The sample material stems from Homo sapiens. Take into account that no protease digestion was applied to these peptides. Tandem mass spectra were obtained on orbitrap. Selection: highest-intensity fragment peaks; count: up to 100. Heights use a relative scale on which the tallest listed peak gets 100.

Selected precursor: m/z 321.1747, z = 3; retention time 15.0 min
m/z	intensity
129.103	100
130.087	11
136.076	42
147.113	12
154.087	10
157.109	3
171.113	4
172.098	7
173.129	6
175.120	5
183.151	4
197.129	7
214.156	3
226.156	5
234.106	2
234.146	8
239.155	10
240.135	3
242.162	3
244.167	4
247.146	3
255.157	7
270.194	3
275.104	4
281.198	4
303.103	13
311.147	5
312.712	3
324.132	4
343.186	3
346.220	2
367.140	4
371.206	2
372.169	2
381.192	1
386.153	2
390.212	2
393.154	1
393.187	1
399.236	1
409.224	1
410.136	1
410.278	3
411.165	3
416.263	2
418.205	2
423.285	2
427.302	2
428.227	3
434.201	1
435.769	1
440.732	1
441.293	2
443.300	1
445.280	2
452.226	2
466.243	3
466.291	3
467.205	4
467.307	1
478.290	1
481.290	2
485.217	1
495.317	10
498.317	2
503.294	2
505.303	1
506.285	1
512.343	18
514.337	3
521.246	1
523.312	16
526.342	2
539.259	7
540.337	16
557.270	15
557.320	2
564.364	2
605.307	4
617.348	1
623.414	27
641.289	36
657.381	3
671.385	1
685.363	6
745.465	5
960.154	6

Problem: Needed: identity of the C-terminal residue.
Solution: Lysine (K)

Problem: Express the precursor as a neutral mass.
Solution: Using (m/z − 1.00728) × 3, the mass is 960.502 Da.

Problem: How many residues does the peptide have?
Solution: The peptide is 8 residues long.

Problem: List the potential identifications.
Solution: LYKEGHSK
Assignment confidence: 0.99

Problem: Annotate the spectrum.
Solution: 129.10: y1-H2O, 130.09: y1-NH3, 136.08: Imm-Y, 147.11: y1, 234.15: y2, 343.19: y6++, 371.21: y3, 428.23: y4, 539.26: y5-H2O, 557.27: y5, 685.36: y6

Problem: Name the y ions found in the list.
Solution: y1, y2, y3, y4, y5 and y6.

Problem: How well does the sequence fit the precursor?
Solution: Calculated m/z: 321.1749; error: -0.6 ppm.

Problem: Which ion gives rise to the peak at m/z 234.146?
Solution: m/z 234.146: y2, the last 2 residues (SK), charge 1+.